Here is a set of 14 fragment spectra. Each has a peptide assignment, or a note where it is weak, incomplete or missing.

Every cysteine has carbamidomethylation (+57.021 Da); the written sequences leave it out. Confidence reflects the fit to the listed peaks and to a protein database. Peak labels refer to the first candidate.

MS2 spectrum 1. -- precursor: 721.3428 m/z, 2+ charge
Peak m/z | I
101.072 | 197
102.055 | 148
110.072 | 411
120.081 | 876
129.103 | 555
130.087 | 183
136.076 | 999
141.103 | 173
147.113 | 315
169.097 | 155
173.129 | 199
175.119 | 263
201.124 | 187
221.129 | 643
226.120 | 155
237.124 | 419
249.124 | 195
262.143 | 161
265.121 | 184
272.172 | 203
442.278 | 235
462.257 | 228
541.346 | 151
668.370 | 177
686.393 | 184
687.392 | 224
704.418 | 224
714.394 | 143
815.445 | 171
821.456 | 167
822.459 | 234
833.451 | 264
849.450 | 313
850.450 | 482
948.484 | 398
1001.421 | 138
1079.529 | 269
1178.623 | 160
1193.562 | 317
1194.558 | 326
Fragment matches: y1 175.12 | y2 272.17 | y4 442.28 | y5 541.35 | y7 833.45 | y8 948.48 | y9 1079.53 | y10 1193.56 | b2 249.12 | y7-H2O 815.45 | a2 221.13 | immonium E 102.06 | immonium F 120.08 | immonium Y 136.08 | y10 isotope 1194.56
Leading candidate: TFNMDEYVGLPR
Probability correct: 0.99
Elemental formula: C64H96N16O20S
Error: +0.2 ppm
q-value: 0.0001
Observed mass: 1440.671 Da
Residues whose order the peaks leave open: T1-F2, E6-Y7, G9-L10

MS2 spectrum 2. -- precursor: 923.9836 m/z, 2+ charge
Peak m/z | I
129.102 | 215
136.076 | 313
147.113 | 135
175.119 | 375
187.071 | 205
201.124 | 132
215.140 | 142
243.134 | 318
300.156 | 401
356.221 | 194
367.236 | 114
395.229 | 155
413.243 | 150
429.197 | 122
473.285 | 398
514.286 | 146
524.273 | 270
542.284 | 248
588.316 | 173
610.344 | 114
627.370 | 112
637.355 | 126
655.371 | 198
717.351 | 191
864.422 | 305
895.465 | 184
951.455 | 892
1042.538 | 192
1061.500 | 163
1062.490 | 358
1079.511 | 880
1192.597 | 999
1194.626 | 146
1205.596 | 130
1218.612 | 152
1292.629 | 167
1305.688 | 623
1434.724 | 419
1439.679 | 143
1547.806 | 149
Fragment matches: y1 175.12 | y4 473.29 | y5 588.32 | y6 717.35 | y7 864.42 | y8 951.46 | y9 1079.51 | y10 1192.60 | y11 1305.69 | y12 1434.72 | y13 1547.81 | b2 187.07 | b3 300.16 | b4 413.24 | b5 542.28 | b6 655.37 | y9-H2O 1061.50 | y9-NH3 1062.49 | b4-H2O 395.23 | b5-H2O 524.27 | b6-H2O 637.36 | a5 514.29 | a6 627.37 | int LE-CO 215.14 | int LE 243.13 | int ILE 356.22
Leading candidate: EGILELLQSFEDQGLR
Probability correct: 0.99
Elemental formula: C81H131N21O28
Error: +2.9 ppm
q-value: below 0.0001
Observed mass: 1845.953 Da
Residues whose order the peaks leave open: E1-G2, Q13-L15

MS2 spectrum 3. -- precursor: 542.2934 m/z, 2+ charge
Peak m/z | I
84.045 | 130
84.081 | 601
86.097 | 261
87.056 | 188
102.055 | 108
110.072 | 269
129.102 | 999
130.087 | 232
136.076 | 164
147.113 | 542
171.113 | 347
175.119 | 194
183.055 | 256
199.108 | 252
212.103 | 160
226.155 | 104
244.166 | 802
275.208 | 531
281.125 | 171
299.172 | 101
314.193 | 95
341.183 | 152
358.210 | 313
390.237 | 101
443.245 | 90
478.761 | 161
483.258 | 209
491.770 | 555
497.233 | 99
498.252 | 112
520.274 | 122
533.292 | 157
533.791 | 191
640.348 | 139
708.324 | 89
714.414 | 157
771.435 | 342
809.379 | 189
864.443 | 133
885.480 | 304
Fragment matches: y1 147.11 | y2 275.21 | y3 390.24 | y6 714.41 | y7 771.44 | y8 885.48 | y8(2+) 443.25 | y9(2+) 491.77 | b2 199.11 | b8 809.38 | y1-H2O 129.10 | y1-NH3 130.09 | y9-NH3(2+) 483.26 | a2 171.11 | parent-H2O(2+) 533.29 | int PN 212.10 | immonium K-NH3 84.08 | immonium L/I 86.10 | immonium N 87.06 | parent-H2O(2+) isotope 533.79
Leading candidate: TPNGPNIDKK
Probability correct: 0.99
Elemental formula: C46H78N14O16
Error: +0.2 ppm
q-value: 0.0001
Observed mass: 1082.572 Da
Residues whose order the peaks leave open: P5-I7

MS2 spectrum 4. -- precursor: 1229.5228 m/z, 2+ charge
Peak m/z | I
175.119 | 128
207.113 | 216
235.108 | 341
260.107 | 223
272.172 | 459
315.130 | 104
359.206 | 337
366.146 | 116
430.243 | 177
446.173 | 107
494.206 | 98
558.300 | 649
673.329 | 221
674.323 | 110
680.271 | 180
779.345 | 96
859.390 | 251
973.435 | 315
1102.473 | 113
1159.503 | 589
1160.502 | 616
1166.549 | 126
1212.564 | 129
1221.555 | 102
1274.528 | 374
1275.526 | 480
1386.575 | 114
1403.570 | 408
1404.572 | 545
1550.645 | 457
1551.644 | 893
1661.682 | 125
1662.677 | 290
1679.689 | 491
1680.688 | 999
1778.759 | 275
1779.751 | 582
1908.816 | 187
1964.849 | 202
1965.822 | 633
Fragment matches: y1 175.12 | y2 272.17 | y3 359.21 | y4 430.24 | y6 558.30 | y7 673.33 | y9 859.39 | y10 973.44 | y11 1102.47 | y12 1159.50 | y13 1274.53 | y14 1403.57 | y15 1550.65 | y16 1679.69 | y17 1778.76 | b2 235.11 | b3 366.15 | b4 494.21 | b6 680.27 | b7 779.35 | y16-H2O 1661.68 | y16-NH3 1662.68 | a2 207.11 | int MQ 260.11 | int QGE 315.13 | int MQGE 446.17 | y12 isotope 1160.50 | y13 isotope 1275.53 | y14 isotope 1404.57 | y17 isotope 1779.75
Leading candidate: AYMQGEVEFEDGENGEDGAASPR
Probability correct: 0.90
Elemental formula: C101H148N28O42S
Error: +11.5 ppm
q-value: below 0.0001
Observed mass: 2457.031 Da
Residues whose order the peaks leave open: A1-Y2, G5-E6, G15-E16, G18-A19

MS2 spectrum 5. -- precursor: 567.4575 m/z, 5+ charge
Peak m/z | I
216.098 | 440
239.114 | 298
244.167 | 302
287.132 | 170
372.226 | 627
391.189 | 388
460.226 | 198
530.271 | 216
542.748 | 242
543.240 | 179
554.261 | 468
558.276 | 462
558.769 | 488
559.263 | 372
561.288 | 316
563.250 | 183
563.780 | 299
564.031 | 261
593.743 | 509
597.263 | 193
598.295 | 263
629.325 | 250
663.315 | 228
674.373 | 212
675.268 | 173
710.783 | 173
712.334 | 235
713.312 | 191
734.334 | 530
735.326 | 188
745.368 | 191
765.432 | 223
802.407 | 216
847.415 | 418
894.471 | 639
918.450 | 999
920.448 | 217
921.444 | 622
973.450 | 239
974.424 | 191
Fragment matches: y5 598.30 | y6 712.33 | y8 973.45 | b2 239.11 | b10(2+) 593.74 | b11(2+) 675.27 | b12(2+) 710.78 | y9-NH3(2+) 542.75 | y11-NH3(2+) 663.32
Leading candidate: THM[+15.9949]ADENKNEYAAQLQNFNGEQHK
Probability correct: 0.90
Elemental formula: C118H177N37O43S
Error: -0.4 ppm
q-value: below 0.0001
Observed mass: 2832.251 Da
Residues whose order the peaks leave open: T1-H2, M3-E10, A13-Q16, N17-F18, G20-K24

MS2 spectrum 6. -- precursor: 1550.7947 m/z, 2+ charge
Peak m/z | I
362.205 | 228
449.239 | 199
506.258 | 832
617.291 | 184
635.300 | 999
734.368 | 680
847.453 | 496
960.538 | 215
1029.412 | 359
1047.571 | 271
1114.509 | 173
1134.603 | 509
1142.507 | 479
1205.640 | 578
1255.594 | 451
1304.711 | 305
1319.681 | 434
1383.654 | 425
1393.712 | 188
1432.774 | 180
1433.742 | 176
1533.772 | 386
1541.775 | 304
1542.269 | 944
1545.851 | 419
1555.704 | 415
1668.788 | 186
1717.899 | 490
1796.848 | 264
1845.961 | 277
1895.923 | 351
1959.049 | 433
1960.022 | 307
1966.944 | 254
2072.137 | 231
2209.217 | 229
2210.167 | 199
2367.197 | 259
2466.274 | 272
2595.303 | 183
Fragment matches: y4 362.21 | y5 449.24 | y6 506.26 | y7 635.30 | y8 734.37 | y9 847.45 | y10 960.54 | y11 1047.57 | y12 1134.60 | y13 1205.64 | y14 1304.71 | y15 1432.77 | y16 1545.85 | y18 1717.90 | y19 1845.96 | y20 1959.05 | y21 2072.14 | y26(2+) 1319.68 | b9 1029.41 | b10 1142.51 | b11 1255.59 | b12 1383.65 | b14 1555.70 | b15 1668.79 | b16 1796.85 | b17 1895.92 | b18 1966.94 | b22 2367.20 | b23 2466.27 | b24 2595.30 | y7-H2O 617.29 | a10 1114.51 | parent-H2O(2+) 1541.78 | parent-NH3(2+) 1542.27
Leading candidate: NSNFPSNMHLLQGDLQVASSLLVEGSTGGK
Probability correct: 0.90
Elemental formula: C132H214N38O46S
Error: +14.6 ppm
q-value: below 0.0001
Observed mass: 3099.575 Da
Residues whose order the peaks leave open: N1-F4, P5-H9, G13-D14, T27-K30

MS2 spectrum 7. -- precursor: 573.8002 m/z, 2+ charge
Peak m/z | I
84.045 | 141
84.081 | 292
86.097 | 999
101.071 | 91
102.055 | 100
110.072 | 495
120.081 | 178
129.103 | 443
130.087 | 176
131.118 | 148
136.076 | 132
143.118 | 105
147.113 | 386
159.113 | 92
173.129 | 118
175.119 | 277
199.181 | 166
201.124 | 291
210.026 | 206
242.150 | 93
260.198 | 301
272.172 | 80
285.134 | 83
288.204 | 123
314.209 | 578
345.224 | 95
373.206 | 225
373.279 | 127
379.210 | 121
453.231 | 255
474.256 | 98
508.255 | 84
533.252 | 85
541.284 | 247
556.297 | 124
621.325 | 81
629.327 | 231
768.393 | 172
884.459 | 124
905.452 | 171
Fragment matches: y1 147.11 | y3 373.21 | y4 474.26 | y5 621.33 | y6 768.39 | y7 905.45 | y7(2+) 453.23 | b2 242.15 | b3 379.21 | y1-H2O 129.10 | y1-NH3 130.09 | y8-H2O(2+) 508.26 | int HF 285.13 | int HFFT 533.25 | immonium E-H2O 84.05 | immonium K-NH3 84.08 | immonium L/I 86.10 | immonium Q 101.07 | immonium E 102.06 | immonium H 110.07 | immonium F 120.08
Leading candidate: LQHFFTPEK
Probability correct: 0.99
Elemental formula: C55H79N13O14
Error: -1.0 ppm
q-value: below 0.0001
Observed mass: 1145.586 Da
Residues whose order the peaks leave open: L1-Q2, P7-E8

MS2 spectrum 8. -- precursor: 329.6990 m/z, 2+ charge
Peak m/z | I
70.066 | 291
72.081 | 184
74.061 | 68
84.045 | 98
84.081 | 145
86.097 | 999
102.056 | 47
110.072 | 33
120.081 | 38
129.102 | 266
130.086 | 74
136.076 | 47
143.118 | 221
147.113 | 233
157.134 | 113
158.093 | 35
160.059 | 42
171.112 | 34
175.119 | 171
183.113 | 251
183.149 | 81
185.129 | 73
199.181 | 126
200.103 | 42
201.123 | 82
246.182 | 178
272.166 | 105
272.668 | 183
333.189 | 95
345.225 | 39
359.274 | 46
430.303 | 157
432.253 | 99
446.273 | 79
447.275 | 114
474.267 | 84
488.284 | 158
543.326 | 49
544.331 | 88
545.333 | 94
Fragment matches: y1 147.11 | y1-H2O 129.10 | y1-NH3 130.09 | immonium P 70.07 | immonium T 74.06 | immonium K-NH3 84.08
Leading candidate: KGATPGK
Probability correct: 0.45
Observed mass: 657.383 Da

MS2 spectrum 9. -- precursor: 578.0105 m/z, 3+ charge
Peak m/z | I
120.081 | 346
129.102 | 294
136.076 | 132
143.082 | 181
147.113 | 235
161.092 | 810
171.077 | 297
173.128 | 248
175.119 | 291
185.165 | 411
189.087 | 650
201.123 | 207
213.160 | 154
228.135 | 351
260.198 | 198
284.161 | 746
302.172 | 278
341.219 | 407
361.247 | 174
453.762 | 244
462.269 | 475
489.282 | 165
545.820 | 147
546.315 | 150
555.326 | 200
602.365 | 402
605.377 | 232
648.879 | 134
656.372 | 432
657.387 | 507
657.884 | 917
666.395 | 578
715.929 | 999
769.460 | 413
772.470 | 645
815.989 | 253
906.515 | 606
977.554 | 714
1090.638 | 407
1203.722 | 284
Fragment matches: y1 147.11 | y2 260.20 | y3 361.25 | y5 555.33 | y6 656.37 | y7 769.46 | y8 906.52 | y8(2+) 453.76 | y9 977.55 | y9(2+) 489.28 | y10 1090.64 | y10(2+) 545.82 | y11 1203.72 | y11(2+) 602.37 | y12(2+) 666.40 | y13(2+) 715.93 | y14(2+) 772.47 | y15(2+) 815.99 | b2 189.09 | b3 302.17 | y1-H2O 129.10 | y12-H2O(2+) 657.39 | y12-NH3(2+) 657.88 | b2-H2O 171.08 | b3-H2O 284.16 | a2 161.09 | int SL-CO 173.13 | int LV-CO 185.17 | int SL 201.12 | int LV 213.16 | int VQ 228.14 | int LVQ 341.22
Leading candidate: TSLVQLLAHLTGHTLK
Probability correct: 0.99
Elemental formula: C78H134N22O22
Error: +3.1 ppm
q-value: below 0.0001
Observed mass: 1731.010 Da
Residues whose order the peaks leave open: G12-H13

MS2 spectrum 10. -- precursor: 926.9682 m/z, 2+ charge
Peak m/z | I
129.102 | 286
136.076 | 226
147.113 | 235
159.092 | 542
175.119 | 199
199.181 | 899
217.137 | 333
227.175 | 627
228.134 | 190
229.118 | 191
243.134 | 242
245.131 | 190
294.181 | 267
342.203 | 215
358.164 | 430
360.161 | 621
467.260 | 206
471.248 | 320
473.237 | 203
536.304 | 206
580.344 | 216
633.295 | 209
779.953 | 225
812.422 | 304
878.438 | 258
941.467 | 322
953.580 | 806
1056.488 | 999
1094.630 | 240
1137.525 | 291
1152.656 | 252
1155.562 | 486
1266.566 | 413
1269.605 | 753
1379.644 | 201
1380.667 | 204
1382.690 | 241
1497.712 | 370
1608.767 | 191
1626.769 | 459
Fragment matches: y1 147.11 | y2 294.18 | y4 536.30 | y6 812.42 | y7 941.47 | y8 1056.49 | y9 1155.56 | y10 1269.61 | y11 1382.69 | y12 1497.71 | y13 1626.77 | b2 227.18 | b4 471.25 | y1-H2O 129.10 | y13-H2O 1608.77 | a2 199.18 | int LN 228.13 | int DL 229.12 | int LE 243.13 | int LED 358.16
Leading candidate: ILEDLNVDEFEEIFK
Probability correct: 0.99
Elemental formula: C85H129N17O29
Error: +4.1 ppm
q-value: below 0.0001
Observed mass: 1851.922 Da
Residues whose order the peaks leave open: F10-E11, E12-I13

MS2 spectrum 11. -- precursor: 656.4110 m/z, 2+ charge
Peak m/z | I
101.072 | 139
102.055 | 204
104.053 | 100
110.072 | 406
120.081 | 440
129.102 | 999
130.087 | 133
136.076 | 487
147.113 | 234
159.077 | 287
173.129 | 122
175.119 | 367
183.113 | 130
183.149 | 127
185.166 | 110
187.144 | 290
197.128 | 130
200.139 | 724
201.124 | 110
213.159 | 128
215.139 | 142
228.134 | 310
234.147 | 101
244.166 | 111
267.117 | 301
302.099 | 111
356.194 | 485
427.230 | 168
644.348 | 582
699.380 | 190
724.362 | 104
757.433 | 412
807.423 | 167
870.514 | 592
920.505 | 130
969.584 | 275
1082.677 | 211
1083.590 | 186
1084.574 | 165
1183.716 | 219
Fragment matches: y1 175.12 | y7 644.35 | y8 757.43 | y9 870.51 | y10 969.58 | y11 1082.68 | y12 1183.72 | int AQGV 356.19 | immonium Q 101.07
Leading candidate: KTLVLIGAQGVGR
Probability correct: 0.99
Elemental formula: C58H106N18O16
Error: +3.1 ppm
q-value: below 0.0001
Observed mass: 1310.807 Da
Residues whose order the peaks leave open: G7-G12

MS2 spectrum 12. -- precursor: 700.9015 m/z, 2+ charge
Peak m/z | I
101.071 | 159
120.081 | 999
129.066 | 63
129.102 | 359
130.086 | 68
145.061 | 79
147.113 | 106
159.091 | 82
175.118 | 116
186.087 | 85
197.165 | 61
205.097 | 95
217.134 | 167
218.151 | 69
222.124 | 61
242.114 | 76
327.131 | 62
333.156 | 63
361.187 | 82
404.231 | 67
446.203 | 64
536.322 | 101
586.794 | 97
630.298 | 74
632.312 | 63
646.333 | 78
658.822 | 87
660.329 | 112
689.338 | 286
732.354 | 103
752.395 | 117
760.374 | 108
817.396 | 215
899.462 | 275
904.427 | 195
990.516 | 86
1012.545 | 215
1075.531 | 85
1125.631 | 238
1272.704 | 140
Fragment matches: y1 175.12 | y4 536.32 | y6 752.40 | y7 899.46 | y8 1012.55 | y9 1125.63 | y10 1272.70 | immonium F 120.08
Leading candidate: KFLLFTDTFLR
Probability correct: 0.99
Elemental formula: C69H105N15O16
Error: +1.5 ppm
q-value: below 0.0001
Observed mass: 1399.788 Da
Residues whose order the peaks leave open: T6-D7, T8-L10

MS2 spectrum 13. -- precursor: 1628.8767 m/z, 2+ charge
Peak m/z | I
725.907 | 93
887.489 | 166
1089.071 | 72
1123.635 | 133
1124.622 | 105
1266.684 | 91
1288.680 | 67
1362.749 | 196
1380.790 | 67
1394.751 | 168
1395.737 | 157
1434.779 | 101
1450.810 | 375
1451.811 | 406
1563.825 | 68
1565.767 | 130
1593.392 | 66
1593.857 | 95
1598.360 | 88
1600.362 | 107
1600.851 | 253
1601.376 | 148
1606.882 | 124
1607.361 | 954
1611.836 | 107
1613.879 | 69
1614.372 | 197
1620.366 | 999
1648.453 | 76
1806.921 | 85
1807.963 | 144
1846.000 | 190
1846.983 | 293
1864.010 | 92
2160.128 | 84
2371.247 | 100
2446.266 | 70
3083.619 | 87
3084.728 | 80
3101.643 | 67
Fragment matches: y8 887.49 | y14 1450.81 | b14 1266.68 | b15 1394.75 | b19 1806.92 | b30(2+) 1434.78 | y10-NH3 1123.64 | y13-NH3 1362.75 | y18-NH3 1846.00 | y32-NH3(2+) 1563.83 | parent-NH3(2+) 1620.37 | y14 isotope 1451.81
Leading candidate: ILAAQGQLSAQGGAQPSVEAPAAPRPTATQLTR
Probability correct: 0.60
Observed mass: 3255.739 Da

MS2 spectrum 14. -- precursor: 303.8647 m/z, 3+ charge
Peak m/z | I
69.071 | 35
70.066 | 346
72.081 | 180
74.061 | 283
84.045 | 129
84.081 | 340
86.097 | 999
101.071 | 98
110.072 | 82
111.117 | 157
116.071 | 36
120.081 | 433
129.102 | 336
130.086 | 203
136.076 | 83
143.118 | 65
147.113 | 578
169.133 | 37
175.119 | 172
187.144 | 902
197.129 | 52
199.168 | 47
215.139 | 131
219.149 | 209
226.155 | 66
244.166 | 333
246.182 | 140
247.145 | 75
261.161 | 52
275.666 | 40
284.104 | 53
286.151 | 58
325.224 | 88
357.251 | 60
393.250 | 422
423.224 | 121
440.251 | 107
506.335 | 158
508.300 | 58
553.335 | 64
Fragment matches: y1 147.11 | y1(2+) 74.06 | y2 244.17 | y3 357.25 | b5 553.34 | y1-H2O 129.10 | y1-NH3 130.09 | y2-H2O 226.16 | immonium P 70.07 | immonium V 72.08 | immonium K-NH3 84.08 | immonium L/I 86.10
Leading candidate: KDIPVLPK
Probability correct: 0.90
Elemental formula: C43H76N10O11
Error: +3.0 ppm
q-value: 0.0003
Observed mass: 908.572 Da
Residues whose order the peaks leave open: K1-V5

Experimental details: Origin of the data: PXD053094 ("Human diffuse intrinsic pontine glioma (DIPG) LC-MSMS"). The sample analysed here came from Homo sapiens. Sample conditions: material: anti-Flag immunoprecipitate from whole-cell lysate; extract: Flag affinity pull-down, SDS-PAGE gel bands. Proteolytic enzyme: trypsin. The fragmentation method was HCD, and the measurements were made on Q Exactive HF.